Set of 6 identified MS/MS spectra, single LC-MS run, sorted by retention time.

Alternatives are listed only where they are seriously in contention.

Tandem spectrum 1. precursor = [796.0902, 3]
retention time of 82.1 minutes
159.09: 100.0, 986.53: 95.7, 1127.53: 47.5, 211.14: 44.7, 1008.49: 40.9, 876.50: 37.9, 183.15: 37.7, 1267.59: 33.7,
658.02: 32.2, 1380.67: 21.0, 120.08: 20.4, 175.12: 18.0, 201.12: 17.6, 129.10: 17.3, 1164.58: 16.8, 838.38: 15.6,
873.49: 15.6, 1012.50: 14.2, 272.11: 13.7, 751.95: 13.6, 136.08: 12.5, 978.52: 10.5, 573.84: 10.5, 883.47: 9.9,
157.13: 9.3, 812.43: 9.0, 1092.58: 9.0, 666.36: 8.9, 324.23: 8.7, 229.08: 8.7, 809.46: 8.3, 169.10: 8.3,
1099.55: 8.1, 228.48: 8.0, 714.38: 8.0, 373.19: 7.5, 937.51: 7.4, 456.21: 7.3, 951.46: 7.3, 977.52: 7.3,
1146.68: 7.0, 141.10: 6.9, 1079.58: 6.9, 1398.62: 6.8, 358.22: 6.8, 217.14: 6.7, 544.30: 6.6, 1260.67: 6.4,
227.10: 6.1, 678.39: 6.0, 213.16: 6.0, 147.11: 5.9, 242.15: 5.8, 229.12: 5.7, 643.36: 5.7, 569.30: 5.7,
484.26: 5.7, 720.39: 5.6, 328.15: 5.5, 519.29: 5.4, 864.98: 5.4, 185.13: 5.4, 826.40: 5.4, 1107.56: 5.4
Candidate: DLWPEQDIKDSFQQVILRR
Chance of being right: 0.90
Error: +2.0 ppm | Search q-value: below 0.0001
Ions assigned:
159.09: 100.0 immonium W, 986.53: 95.7 y16++, 1127.53: 47.5 unassigned, 211.14: 44.7 unassigned, 1008.49: 40.9 unassigned, 876.50: 37.9 unassigned, 183.15: 37.7 unassigned, 1267.59: 33.7 unassigned,
658.02: 32.2 y16+++, 1380.67: 21.0 unassigned, 120.08: 20.4 immonium F, 175.12: 18.0 y1, 201.12: 17.6 a2, 129.10: 17.3 unassigned, 1164.58: 16.8 unassigned, 838.38: 15.6 unassigned,
873.49: 15.6 y14++, 1012.50: 14.2 unassigned, 272.11: 13.7 unassigned, 751.95: 13.6 y12++, 136.08: 12.5 unassigned, 978.52: 10.5 unassigned, 573.84: 10.5 y9++, 883.47: 9.9 unassigned,
157.13: 9.3 unassigned, 812.43: 9.0 unassigned, 1092.58: 9.0 unassigned, 666.36: 8.9 unassigned, 324.23: 8.7 unassigned, 229.08: 8.7 unassigned, 809.46: 8.3 y13++, 169.10: 8.3 unassigned,
1099.55: 8.1 unassigned, 228.48: 8.0 unassigned, 714.38: 8.0 unassigned, 373.19: 7.5 unassigned, 937.51: 7.4 unassigned, 456.21: 7.3 unassigned, 951.46: 7.3 unassigned, 977.52: 7.3 y16-H2O++,
1146.68: 7.0 y9, 141.10: 6.9 unassigned, 1079.58: 6.9 y17++, 1398.62: 6.8 unassigned, 358.22: 6.8 unassigned, 217.14: 6.7 unassigned, 544.30: 6.6 unassigned, 1260.67: 6.4 unassigned,
227.10: 6.1 unassigned, 678.39: 6.0 unassigned, 213.16: 6.0 unassigned, 147.11: 5.9 unassigned, 242.15: 5.8 unassigned, 229.12: 5.7 b2, 643.36: 5.7 unassigned, 569.30: 5.7 unassigned,
484.26: 5.7 unassigned, 720.39: 5.6 unassigned, 328.15: 5.5 unassigned, 519.29: 5.4 unassigned, 864.98: 5.4 y14-NH3++, 185.13: 5.4 unassigned, 826.40: 5.4 unassigned, 1107.56: 5.4 b9-H2O
Likely also present: GLVRQEEAEDPACIPIFWVSK/3 at m/z 796.41, with y1 147.11, y4 519.29, y5 666.36, b7 812.43, y7 876.50, b8 883.47, b9 1012.50, b10 1127.53

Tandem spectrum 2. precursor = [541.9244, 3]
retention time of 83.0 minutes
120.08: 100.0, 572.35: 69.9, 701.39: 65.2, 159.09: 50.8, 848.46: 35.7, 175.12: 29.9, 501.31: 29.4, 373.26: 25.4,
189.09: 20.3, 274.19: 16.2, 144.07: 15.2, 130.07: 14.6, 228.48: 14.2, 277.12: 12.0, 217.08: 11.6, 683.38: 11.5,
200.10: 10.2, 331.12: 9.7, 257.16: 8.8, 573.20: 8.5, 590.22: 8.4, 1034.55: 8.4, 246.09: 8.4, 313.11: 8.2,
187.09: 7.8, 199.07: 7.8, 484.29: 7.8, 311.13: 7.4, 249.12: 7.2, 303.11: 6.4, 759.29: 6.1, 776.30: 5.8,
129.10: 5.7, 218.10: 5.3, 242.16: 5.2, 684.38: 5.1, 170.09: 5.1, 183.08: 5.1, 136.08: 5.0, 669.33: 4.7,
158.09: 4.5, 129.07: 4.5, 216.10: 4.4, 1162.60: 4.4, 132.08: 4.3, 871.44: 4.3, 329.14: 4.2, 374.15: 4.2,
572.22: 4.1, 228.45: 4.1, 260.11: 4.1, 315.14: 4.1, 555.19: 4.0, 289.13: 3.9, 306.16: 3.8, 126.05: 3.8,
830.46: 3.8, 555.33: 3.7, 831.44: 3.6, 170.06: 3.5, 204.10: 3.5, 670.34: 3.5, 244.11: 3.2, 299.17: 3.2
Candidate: DTNMGAWFEAQVVR
Chance of being right: 0.99
Error: +0.2 ppm | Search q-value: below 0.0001
Ions assigned:
120.08: 100.0 immonium F, 572.35: 69.9 y5, 701.39: 65.2 y6, 159.09: 50.8 immonium W, 848.46: 35.7 y7, 175.12: 29.9 y1, 501.31: 29.4 y4, 373.26: 25.4 y3,
189.09: 20.3 a2, 274.19: 16.2 y2, 144.07: 15.2 unassigned, 130.07: 14.6 unassigned, 228.48: 14.2 unassigned, 277.12: 12.0 FE internal, 217.08: 11.6 b2, 683.38: 11.5 y6-H2O,
200.10: 10.2 AQ internal, 331.12: 9.7 b3, 257.16: 8.8 y2-NH3, 573.20: 8.5 b6-NH3, 590.22: 8.4 b6, 1034.55: 8.4 y8, 246.09: 8.4 NM internal, 313.11: 8.2 b3-H2O,
187.09: 7.8 unassigned, 199.07: 7.8 b2-H2O, 484.29: 7.8 y4-NH3, 311.13: 7.4 EAQ-H2O internal, 249.12: 7.2 FE-CO internal, 303.11: 6.4 unassigned, 759.29: 6.1 unassigned, 776.30: 5.8 b7,
129.10: 5.7 unassigned, 218.10: 5.3 NM-CO internal, 242.16: 5.2 unassigned, 684.38: 5.1 unassigned, 170.09: 5.1 unassigned, 183.08: 5.1 unassigned, 136.08: 5.0 unassigned, 669.33: 4.7 unassigned,
158.09: 4.5 y1-NH3, 129.07: 4.5 GA internal, 216.10: 4.4 TN internal, 1162.60: 4.4 y10, 132.08: 4.3 unassigned, 871.44: 4.3 unassigned, 329.14: 4.2 EAQ internal, 374.15: 4.2 NMGA internal,
572.22: 4.1 unassigned, 228.45: 4.1 unassigned, 260.11: 4.1 MGA internal, 315.14: 4.1 unassigned, 555.19: 4.0 unassigned, 289.13: 3.9 unassigned, 306.16: 3.8 unassigned, 126.05: 3.8 unassigned,
830.46: 3.8 y7-H2O, 555.33: 3.7 y5-NH3, 831.44: 3.6 y7-NH3, 170.06: 3.5 unassigned, 204.10: 3.5 unassigned, 670.34: 3.5 unassigned, 244.11: 3.2 unassigned, 299.17: 3.2 AQV internal

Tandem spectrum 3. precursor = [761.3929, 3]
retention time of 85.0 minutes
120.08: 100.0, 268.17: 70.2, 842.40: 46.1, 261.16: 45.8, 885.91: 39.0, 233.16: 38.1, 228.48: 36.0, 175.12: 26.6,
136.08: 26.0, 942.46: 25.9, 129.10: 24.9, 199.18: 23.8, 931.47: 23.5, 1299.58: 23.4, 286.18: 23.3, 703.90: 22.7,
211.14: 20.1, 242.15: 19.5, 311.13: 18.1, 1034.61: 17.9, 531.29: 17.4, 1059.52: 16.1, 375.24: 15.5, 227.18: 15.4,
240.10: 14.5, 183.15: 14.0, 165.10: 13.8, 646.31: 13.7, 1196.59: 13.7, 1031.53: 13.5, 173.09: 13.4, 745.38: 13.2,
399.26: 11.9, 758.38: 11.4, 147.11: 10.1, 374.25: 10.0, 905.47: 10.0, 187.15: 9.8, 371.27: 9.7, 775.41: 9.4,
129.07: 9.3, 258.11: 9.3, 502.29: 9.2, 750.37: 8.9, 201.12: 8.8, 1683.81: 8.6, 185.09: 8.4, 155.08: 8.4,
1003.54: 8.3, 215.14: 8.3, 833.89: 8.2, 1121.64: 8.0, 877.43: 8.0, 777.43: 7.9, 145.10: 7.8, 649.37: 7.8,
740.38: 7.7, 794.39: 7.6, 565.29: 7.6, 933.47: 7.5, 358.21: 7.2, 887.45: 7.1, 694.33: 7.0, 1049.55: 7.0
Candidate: ATLIISPSSICHQWVDEINR
Chance of being right: 0.99
Error: +1.9 ppm | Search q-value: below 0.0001
Ions assigned:
120.08: 100.0 unassigned, 268.17: 70.2 b3-H2O, 842.40: 46.1 y14++, 261.16: 45.8 unassigned, 885.91: 39.0 y15++, 233.16: 38.1 unassigned, 228.48: 36.0 unassigned, 175.12: 26.6 y1,
136.08: 26.0 unassigned, 942.46: 25.9 y16++, 129.10: 24.9 unassigned, 199.18: 23.8 unassigned, 931.47: 23.5 y7, 1299.58: 23.4 y10, 286.18: 23.3 b3, 703.90: 22.7 unassigned,
211.14: 20.1 unassigned, 242.15: 19.5 unassigned, 311.13: 18.1 unassigned, 1034.61: 17.9 unassigned, 531.29: 17.4 y4, 1059.52: 16.1 y8, 375.24: 15.5 unassigned, 227.18: 15.4 unassigned,
240.10: 14.5 unassigned, 183.15: 14.0 unassigned, 165.10: 13.8 unassigned, 646.31: 13.7 y5, 1196.59: 13.7 y9, 1031.53: 13.5 unassigned, 173.09: 13.4 b2, 745.38: 13.2 y6,
399.26: 11.9 b4, 758.38: 11.4 unassigned, 147.11: 10.1 unassigned, 374.25: 10.0 unassigned, 905.47: 10.0 unassigned, 187.15: 9.8 unassigned, 371.27: 9.7 a4, 775.41: 9.4 unassigned,
129.07: 9.3 unassigned, 258.11: 9.3 unassigned, 502.29: 9.2 unassigned, 750.37: 8.9 y12++, 201.12: 8.8 unassigned, 1683.81: 8.6 y14, 185.09: 8.4 unassigned, 155.08: 8.4 b2-H2O,
1003.54: 8.3 unassigned, 215.14: 8.3 unassigned, 833.89: 8.2 y14-NH3++, 1121.64: 8.0 unassigned, 877.43: 8.0 unassigned, 777.43: 7.9 unassigned, 145.10: 7.8 a2, 649.37: 7.8 unassigned,
740.38: 7.7 unassigned, 794.39: 7.6 unassigned, 565.29: 7.6 unassigned, 933.47: 7.5 unassigned, 358.21: 7.2 unassigned, 887.45: 7.1 unassigned, 694.33: 7.0 unassigned, 1049.55: 7.0 unassigned

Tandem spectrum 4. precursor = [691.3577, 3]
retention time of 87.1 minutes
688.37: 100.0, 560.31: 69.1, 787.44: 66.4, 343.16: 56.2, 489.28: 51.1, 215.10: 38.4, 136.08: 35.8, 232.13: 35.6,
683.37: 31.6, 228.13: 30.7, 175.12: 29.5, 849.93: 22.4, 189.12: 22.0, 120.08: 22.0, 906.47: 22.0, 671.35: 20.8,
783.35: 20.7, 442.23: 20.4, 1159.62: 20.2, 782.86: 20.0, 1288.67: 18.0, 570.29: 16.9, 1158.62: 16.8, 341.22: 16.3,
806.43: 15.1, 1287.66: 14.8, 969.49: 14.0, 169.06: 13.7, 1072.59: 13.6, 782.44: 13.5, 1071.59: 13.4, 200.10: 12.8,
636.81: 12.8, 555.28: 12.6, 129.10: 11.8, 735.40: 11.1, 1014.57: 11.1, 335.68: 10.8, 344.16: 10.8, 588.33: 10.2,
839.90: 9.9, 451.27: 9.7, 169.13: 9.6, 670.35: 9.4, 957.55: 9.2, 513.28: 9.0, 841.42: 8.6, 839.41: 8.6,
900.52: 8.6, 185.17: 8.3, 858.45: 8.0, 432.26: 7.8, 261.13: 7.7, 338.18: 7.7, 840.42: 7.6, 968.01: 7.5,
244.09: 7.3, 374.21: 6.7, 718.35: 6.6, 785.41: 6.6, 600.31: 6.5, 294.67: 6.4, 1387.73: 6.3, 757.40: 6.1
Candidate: M[Oxidation]LIEQLENFLDEIHRR
Chance of being right: 0.90
Error: -0.4 ppm | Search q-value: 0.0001
Ions assigned:
688.37: 100.0 unassigned, 560.31: 69.1 unassigned, 787.44: 66.4 unassigned, 343.16: 56.2 unassigned, 489.28: 51.1 unassigned, 215.10: 38.4 unassigned, 136.08: 35.8 unassigned, 232.13: 35.6 unassigned,
683.37: 31.6 unassigned, 228.13: 30.7 unassigned, 175.12: 29.5 y1, 849.93: 22.4 y13++, 189.12: 22.0 unassigned, 120.08: 22.0 immonium F, 906.47: 22.0 y14++, 671.35: 20.8 unassigned,
783.35: 20.7 unassigned, 442.23: 20.4 unassigned, 1159.62: 20.2 unassigned, 782.86: 20.0 unassigned, 1288.67: 18.0 unassigned, 570.29: 16.9 unassigned, 1158.62: 16.8 unassigned, 341.22: 16.3 unassigned,
806.43: 15.1 unassigned, 1287.66: 14.8 unassigned, 969.49: 14.0 unassigned, 169.06: 13.7 unassigned, 1072.59: 13.6 unassigned, 782.44: 13.5 unassigned, 1071.59: 13.4 unassigned, 200.10: 12.8 unassigned,
636.81: 12.8 unassigned, 555.28: 12.6 unassigned, 129.10: 11.8 unassigned, 735.40: 11.1 unassigned, 1014.57: 11.1 unassigned, 335.68: 10.8 unassigned, 344.16: 10.8 unassigned, 588.33: 10.2 unassigned,
839.90: 9.9 unassigned, 451.27: 9.7 unassigned, 169.13: 9.6 unassigned, 670.35: 9.4 unassigned, 957.55: 9.2 unassigned, 513.28: 9.0 unassigned, 841.42: 8.6 y13-NH3++, 839.41: 8.6 unassigned,
900.52: 8.6 unassigned, 185.17: 8.3 unassigned, 858.45: 8.0 unassigned, 432.26: 7.8 unassigned, 261.13: 7.7 b2, 338.18: 7.7 unassigned, 840.42: 7.6 unassigned, 968.01: 7.5 unassigned,
244.09: 7.3 unassigned, 374.21: 6.7 b3, 718.35: 6.6 unassigned, 785.41: 6.6 y12++, 600.31: 6.5 unassigned, 294.67: 6.4 unassigned, 1387.73: 6.3 unassigned, 757.40: 6.1 unassigned

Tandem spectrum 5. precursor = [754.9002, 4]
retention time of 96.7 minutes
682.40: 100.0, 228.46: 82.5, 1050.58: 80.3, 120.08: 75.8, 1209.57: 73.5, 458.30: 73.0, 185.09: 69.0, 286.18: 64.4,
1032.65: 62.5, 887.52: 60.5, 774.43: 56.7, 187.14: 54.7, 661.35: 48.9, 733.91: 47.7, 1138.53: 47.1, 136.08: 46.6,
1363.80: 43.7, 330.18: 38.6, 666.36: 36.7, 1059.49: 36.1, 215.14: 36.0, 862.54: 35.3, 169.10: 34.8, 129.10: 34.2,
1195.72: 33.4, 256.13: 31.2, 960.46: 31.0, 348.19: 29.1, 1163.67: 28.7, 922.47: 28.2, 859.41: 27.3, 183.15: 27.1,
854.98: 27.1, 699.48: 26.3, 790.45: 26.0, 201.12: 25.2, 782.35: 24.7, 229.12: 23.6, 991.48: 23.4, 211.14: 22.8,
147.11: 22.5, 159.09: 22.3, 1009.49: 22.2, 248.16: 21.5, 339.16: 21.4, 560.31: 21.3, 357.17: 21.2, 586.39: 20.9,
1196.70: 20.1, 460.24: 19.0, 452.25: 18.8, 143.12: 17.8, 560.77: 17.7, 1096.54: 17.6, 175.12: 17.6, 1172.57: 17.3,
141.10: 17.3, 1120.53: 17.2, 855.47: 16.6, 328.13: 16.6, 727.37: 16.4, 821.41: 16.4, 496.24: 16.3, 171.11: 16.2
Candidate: [Acetyl]-AAATIVHDTSEAVELCPAYGLYLKPITK
Chance of being right: 0.99
Error: +3.0 ppm | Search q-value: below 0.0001
Ions assigned:
682.40: 100.0 y12++, 228.46: 82.5 unassigned, 1050.58: 80.3 unassigned, 120.08: 75.8 unassigned, 1209.57: 73.5 b12, 458.30: 73.0 y4, 185.09: 69.0 b2, 286.18: 64.4 ATI internal,
1032.65: 62.5 y9, 887.52: 60.5 unassigned, 774.43: 56.7 unassigned, 187.14: 54.7 TI-CO internal, 661.35: 48.9 unassigned, 733.91: 47.7 y13++, 1138.53: 47.1 b11, 136.08: 46.6 immonium Y,
1363.80: 43.7 y12, 330.18: 38.6 unassigned, 666.36: 36.7 unassigned, 1059.49: 36.1 unassigned, 215.14: 36.0 TI internal, 862.54: 35.3 y7, 169.10: 34.8 PA internal, 129.10: 34.2 y1-H2O,
1195.72: 33.4 y10, 256.13: 31.2 b3, 960.46: 31.0 unassigned, 348.19: 29.1 unassigned, 1163.67: 28.7 unassigned, 922.47: 28.2 b9, 859.41: 27.3 unassigned, 183.15: 27.1 PI-CO internal,
854.98: 27.1 y15++, 699.48: 26.3 y6, 790.45: 26.0 y14++, 201.12: 25.2 VE-CO internal, 782.35: 24.7 unassigned, 229.12: 23.6 VE internal, 991.48: 23.4 b10-H2O, 211.14: 22.8 PI internal,
147.11: 22.5 y1, 159.09: 22.3 unassigned, 1009.49: 22.2 b10, 248.16: 21.5 y2, 339.16: 21.4 b4-H2O, 560.31: 21.3 unassigned, 357.17: 21.2 b4, 586.39: 20.9 y5,
1196.70: 20.1 unassigned, 460.24: 19.0 unassigned, 452.25: 18.8 b5-H2O, 143.12: 17.8 AV-CO internal, 560.77: 17.7 b11-H2O++, 1096.54: 17.6 unassigned, 175.12: 17.6 unassigned, 1172.57: 17.3 unassigned,
141.10: 17.3 PA-CO internal, 1120.53: 17.2 b11-H2O, 855.47: 16.6 unassigned, 328.13: 16.6 unassigned, 727.37: 16.4 unassigned, 821.41: 16.4 b8, 496.24: 16.3 b10-H2O++, 171.11: 16.2 AV internal

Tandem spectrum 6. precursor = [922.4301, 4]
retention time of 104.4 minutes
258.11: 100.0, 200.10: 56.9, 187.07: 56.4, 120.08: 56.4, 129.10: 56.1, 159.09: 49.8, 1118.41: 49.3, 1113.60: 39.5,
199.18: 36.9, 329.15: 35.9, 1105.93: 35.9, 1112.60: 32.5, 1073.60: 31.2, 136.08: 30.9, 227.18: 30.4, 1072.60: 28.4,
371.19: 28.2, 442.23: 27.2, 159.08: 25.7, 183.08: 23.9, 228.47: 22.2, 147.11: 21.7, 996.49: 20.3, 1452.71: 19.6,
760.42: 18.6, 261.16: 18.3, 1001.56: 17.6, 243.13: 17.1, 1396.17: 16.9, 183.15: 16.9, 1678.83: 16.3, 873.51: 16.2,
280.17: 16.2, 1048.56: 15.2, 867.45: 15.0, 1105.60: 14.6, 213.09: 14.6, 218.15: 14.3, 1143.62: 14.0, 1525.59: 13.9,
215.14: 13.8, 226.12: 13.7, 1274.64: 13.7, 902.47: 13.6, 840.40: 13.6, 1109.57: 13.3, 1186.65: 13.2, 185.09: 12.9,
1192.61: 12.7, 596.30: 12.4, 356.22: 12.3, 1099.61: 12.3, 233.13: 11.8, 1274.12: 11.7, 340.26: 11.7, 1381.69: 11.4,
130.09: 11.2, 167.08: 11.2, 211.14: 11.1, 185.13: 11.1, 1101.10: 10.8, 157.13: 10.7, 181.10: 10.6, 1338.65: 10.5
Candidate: [Acetyl]-MEESHFNSNPYFWPSIPTVSGQIENTMFINK
Chance of being right: 0.90
Error: +1.5 ppm | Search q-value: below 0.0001
Ions assigned:
258.11: 100.0 unassigned, 200.10: 56.9 unassigned, 187.07: 56.4 unassigned, 120.08: 56.4 immonium F, 129.10: 56.1 y1-H2O, 159.09: 49.8 immonium W, 1118.41: 49.3 b9, 1113.60: 39.5 unassigned,
199.18: 36.9 unassigned, 329.15: 35.9 unassigned, 1105.93: 35.9 unassigned, 1112.60: 32.5 unassigned, 1073.60: 31.2 unassigned, 136.08: 30.9 immonium Y, 227.18: 30.4 unassigned, 1072.60: 28.4 unassigned,
371.19: 28.2 QIE internal, 442.23: 27.2 PTVSG internal, 159.08: 25.7 unassigned, 183.08: 23.9 unassigned, 228.47: 22.2 unassigned, 147.11: 21.7 y1, 996.49: 20.3 y8, 1452.71: 19.6 unassigned,
760.42: 18.6 unassigned, 261.16: 18.3 y2, 1001.56: 17.6 unassigned, 243.13: 17.1 unassigned, 1396.17: 16.9 unassigned, 183.15: 16.9 unassigned, 1678.83: 16.3 y15, 873.51: 16.2 unassigned,
280.17: 16.2 unassigned, 1048.56: 15.2 unassigned, 867.45: 15.0 y7, 1105.60: 14.6 unassigned, 213.09: 14.6 unassigned, 218.15: 14.3 unassigned, 1143.62: 14.0 unassigned, 1525.59: 13.9 b12,
215.14: 13.8 unassigned, 226.12: 13.7 unassigned, 1274.64: 13.7 unassigned, 902.47: 13.6 unassigned, 840.40: 13.6 unassigned, 1109.57: 13.3 y9, 1186.65: 13.2 unassigned, 185.09: 12.9 unassigned,
1192.61: 12.7 unassigned, 596.30: 12.4 unassigned, 356.22: 12.3 unassigned, 1099.61: 12.3 unassigned, 233.13: 11.8 unassigned, 1274.12: 11.7 unassigned, 340.26: 11.7 unassigned, 1381.69: 11.4 y12,
130.09: 11.2 y1-NH3, 167.08: 11.2 unassigned, 211.14: 11.1 unassigned, 185.13: 11.1 unassigned, 1101.10: 10.8 unassigned, 157.13: 10.7 unassigned, 181.10: 10.6 unassigned, 1338.65: 10.5 unassigned

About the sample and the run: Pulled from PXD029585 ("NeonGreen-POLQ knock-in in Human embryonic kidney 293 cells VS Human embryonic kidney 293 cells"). The biological source of the sample is Homo sapiens. Conditions of this sample: strain: HEK-293T; material: nuclear extract; extract: mNeonGreen-Trap immunoprecipitation. The digesting enzyme was trypsin. Instrument = Orbitrap Exploris 480; fragmentation = HCD.